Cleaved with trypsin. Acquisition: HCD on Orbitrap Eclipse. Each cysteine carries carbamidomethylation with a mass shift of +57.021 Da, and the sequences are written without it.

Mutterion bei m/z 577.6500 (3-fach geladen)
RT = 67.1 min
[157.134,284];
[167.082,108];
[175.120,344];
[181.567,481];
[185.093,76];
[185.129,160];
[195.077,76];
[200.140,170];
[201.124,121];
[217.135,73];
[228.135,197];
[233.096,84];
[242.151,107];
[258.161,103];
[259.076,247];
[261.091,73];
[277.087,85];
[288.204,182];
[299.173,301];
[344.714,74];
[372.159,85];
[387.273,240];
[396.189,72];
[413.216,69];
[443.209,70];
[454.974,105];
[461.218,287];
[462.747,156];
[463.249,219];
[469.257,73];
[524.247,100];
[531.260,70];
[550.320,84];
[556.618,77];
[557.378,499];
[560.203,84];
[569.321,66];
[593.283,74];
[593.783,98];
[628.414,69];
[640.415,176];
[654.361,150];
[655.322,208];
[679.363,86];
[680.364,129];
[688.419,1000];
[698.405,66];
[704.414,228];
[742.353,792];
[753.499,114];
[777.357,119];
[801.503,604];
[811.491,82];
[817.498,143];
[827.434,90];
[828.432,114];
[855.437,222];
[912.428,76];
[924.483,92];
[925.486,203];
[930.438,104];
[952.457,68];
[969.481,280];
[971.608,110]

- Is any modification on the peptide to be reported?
  Yes, it is modified: oxidation on M2, acetylation on K7 and acetylation on K10.

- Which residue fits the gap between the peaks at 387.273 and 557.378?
  A residue mass of 170.106, that of lysine (K) with acetylation, matches the observed gap of 170.105.

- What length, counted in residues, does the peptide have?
  Length: 13 residues.

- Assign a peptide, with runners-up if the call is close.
  #1 EM[+15.9949]LQQNK[+42.0106]IMK[+42.0106]VIR (confidence 0.90)

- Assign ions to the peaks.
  [(175.120, "y1"), (288.204, "y2"), (387.273, "y3"), (557.378, "y4"), (688.419, "y5"), (344.714, "y5²⁺"), (801.503, "y6"), (971.608, "y7"), (277.087, "b2"), (930.438, "b7"), (259.076, "b2-H2O"), (372.159, "b3-H2O"), (912.428, "b7-H2O"), (413.216, "int. QNK[+42.0106]")]

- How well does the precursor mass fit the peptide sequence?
  We calculate m/z 577.6479, so the error is +3.6 ppm.

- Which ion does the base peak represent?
  Peak at m/z 688.419, assigned y5: the last 5 residues (MKVIR), charge 1+.

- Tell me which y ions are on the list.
  y1, y2, y3, y4, y5, y6 and y7.

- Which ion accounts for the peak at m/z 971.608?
  m/z 971.608 = y7; the last 7 residues (KIMKVIR), charge 1+.